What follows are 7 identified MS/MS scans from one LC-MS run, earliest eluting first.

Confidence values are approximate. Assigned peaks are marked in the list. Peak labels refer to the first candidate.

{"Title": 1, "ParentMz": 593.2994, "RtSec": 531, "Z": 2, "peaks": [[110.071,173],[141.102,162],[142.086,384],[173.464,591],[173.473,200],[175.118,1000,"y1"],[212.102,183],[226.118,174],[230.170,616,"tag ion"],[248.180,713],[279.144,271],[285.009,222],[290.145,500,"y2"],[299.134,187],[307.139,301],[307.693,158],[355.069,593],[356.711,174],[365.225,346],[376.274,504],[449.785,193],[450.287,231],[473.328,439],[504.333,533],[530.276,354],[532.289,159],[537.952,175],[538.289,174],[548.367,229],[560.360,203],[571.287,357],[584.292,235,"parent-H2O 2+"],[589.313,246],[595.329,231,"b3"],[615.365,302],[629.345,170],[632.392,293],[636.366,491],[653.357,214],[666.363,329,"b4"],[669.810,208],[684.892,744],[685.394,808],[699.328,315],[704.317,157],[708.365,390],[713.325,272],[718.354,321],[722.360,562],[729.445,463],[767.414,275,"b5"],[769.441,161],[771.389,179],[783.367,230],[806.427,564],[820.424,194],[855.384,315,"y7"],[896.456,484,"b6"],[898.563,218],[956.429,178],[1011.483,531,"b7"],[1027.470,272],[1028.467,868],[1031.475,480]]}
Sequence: [TMT6plex]-TYTATEDR
Match confidence: 0.99

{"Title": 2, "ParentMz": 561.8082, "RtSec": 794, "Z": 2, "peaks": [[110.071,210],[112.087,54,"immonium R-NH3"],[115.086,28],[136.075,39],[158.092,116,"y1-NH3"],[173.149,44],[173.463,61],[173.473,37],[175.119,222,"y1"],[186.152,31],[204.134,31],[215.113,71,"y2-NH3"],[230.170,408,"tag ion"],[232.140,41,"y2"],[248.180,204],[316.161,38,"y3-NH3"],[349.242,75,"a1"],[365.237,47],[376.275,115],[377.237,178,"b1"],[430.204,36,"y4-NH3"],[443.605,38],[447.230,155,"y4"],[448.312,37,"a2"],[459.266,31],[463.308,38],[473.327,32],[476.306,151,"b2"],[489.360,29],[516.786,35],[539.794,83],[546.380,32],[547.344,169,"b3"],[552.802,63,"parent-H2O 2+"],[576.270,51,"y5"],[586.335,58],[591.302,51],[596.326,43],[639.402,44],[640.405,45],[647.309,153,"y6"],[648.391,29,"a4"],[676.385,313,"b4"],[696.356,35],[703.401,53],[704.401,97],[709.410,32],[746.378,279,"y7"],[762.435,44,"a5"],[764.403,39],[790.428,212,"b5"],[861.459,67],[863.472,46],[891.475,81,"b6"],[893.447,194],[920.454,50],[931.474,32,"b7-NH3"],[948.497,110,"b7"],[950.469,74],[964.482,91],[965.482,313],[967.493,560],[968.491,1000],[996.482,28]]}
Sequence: [TMT6plex]-FVAENTGR
Match confidence: 0.99

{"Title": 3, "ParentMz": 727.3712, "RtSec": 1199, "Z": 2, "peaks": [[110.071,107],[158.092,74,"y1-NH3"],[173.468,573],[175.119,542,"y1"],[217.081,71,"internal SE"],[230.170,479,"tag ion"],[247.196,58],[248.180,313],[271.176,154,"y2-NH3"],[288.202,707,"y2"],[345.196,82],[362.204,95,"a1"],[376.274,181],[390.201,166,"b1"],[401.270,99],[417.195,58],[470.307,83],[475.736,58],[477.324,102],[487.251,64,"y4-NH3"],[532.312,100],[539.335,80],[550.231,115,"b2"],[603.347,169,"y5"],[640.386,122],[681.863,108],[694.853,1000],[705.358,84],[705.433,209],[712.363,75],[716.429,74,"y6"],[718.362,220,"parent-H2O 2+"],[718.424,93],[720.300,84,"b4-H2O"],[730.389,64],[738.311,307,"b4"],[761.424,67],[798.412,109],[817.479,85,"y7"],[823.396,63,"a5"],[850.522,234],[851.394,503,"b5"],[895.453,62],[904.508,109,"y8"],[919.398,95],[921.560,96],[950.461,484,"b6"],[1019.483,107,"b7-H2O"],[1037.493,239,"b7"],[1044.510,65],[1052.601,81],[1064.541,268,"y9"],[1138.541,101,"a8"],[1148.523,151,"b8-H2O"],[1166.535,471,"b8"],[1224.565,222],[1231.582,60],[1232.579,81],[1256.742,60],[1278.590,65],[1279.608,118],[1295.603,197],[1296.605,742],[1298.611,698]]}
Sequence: [TMT6plex]-C[Carbamidomethyl]C[Carbamidomethyl]STLVSELR
Match confidence: 0.99

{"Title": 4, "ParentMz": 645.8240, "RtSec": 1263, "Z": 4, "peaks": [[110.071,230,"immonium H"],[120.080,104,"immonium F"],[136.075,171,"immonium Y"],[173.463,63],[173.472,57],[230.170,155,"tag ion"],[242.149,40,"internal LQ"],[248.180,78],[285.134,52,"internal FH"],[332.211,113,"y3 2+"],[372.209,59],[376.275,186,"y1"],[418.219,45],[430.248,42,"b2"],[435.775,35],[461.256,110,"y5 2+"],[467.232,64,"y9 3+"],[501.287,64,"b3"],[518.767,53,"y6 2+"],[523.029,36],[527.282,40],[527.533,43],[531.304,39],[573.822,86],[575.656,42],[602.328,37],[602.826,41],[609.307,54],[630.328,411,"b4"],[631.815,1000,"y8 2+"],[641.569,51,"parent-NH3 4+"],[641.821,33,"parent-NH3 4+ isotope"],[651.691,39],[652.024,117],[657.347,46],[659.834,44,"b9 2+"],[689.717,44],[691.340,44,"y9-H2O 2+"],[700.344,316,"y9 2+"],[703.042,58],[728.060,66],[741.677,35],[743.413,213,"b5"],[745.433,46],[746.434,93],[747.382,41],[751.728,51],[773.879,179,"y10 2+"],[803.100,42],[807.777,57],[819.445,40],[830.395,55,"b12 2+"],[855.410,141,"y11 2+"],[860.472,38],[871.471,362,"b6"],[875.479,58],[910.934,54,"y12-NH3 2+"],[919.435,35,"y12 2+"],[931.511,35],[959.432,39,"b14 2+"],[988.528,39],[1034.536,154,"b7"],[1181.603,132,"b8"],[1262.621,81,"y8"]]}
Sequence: [TMT6plex]-AEAELQYFHPEDEEMRK[TMT6plex]
Match confidence: 0.99

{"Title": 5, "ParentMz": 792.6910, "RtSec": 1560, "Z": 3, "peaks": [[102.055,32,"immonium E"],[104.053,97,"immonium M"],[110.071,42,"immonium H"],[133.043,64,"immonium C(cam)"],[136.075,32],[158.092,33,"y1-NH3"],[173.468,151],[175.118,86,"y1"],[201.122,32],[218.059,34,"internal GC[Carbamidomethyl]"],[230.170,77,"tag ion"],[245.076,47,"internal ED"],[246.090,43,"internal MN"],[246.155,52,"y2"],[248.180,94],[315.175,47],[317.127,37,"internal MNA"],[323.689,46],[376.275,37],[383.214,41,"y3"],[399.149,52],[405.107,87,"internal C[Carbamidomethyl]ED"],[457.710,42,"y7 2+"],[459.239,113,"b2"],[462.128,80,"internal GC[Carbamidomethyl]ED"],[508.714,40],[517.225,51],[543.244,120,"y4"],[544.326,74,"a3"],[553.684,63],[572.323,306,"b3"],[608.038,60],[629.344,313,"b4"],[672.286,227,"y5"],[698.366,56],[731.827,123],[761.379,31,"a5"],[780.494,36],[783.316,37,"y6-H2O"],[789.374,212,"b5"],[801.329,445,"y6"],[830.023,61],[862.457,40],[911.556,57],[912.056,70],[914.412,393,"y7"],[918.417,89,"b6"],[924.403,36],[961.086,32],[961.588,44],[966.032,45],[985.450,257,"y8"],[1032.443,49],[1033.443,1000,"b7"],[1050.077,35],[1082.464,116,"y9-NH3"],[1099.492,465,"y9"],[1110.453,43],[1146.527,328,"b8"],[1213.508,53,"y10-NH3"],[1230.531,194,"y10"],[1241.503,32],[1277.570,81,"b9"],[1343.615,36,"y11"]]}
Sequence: [TMT6plex]-DNIGC[Carbamidomethyl]EDLMNALEEC[Carbamidomethyl]HAR
Match confidence: 0.99

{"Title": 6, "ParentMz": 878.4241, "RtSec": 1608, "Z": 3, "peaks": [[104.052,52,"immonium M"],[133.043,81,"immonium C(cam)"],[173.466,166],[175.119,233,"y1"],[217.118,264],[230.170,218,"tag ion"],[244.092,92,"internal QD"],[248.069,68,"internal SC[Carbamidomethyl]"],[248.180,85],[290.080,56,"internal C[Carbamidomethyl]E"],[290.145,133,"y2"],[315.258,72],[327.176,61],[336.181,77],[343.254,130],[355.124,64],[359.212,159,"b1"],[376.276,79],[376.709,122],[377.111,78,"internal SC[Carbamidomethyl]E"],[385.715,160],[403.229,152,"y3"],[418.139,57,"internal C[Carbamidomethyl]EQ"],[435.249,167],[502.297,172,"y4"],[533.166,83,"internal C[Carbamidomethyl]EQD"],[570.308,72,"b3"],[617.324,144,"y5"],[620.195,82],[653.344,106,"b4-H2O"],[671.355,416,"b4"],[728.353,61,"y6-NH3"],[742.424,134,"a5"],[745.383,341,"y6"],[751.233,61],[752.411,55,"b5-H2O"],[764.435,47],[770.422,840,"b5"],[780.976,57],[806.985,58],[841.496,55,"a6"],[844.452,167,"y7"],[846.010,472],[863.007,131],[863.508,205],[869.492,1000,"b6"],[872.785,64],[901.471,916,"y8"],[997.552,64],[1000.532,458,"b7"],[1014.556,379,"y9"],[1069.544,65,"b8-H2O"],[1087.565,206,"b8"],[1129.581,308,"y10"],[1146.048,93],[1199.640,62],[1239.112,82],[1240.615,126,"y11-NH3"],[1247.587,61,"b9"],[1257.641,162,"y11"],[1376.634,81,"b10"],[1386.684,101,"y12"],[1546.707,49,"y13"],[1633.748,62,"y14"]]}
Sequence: [TMT6plex]-EPNTVVMSC[Carbamidomethyl]EQDLGVQDVIDR
Match confidence: 0.99

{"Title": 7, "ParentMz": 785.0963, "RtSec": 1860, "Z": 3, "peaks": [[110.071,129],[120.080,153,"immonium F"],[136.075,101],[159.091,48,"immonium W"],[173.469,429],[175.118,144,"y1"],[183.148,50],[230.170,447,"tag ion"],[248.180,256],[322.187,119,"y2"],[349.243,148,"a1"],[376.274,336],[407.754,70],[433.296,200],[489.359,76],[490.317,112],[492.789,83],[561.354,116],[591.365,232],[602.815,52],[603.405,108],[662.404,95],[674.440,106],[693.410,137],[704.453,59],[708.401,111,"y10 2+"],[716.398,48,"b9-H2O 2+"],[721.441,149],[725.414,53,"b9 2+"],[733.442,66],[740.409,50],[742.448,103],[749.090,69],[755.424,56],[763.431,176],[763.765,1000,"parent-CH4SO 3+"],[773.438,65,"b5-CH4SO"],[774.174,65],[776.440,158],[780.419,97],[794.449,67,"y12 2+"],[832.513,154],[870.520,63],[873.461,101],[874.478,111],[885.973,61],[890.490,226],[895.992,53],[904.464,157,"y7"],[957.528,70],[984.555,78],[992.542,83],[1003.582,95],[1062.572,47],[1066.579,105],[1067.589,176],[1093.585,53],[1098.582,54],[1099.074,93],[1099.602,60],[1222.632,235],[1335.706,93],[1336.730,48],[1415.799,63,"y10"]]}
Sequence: [TMT6plex]-FM[Oxidation]LEATPGK[TMT6plex]PWGIEFR
Match confidence: 0.90

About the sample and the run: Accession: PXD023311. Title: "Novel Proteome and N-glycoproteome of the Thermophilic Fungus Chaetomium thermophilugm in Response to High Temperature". Source organism: Thermochaetoides thermophila. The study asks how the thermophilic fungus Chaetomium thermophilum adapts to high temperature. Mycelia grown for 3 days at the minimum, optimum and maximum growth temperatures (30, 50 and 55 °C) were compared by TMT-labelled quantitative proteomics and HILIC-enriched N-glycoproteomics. Sample conditions: strain: CGMCC 3.17990; material: mycelium; medium: CCM medium; time: 3 days growth; temperature: 30, 50 and 55 °C mixed in one TMT set; fraction: 3. The digest was prepared with trypsin. Instrument = Q Exactive Plus; fragmentation = HCD.